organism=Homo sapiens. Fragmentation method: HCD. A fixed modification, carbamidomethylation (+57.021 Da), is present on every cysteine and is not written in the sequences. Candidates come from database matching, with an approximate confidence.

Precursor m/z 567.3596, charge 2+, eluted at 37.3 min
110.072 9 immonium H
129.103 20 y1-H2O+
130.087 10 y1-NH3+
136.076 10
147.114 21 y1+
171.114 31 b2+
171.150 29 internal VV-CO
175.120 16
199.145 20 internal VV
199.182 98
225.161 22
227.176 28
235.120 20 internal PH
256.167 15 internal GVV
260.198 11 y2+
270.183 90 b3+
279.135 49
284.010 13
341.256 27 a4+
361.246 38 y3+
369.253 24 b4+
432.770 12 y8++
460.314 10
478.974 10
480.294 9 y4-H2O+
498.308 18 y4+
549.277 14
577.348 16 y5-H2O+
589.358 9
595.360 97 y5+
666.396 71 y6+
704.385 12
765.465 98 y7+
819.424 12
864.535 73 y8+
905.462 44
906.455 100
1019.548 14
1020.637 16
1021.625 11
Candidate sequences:
1. LGVVVAPHTLK | 99%
PTMs: none | Theoretical neutral mass: 1132.6968 Da | Intensity explained: 61% | Protein: Large ribosomal subunit protein bL9m (MRPL9, Q9BYD2) | Position in protein: 197-207 | Observed mass: 1132.705 Da | Residues whose order the peaks leave open: L1-G2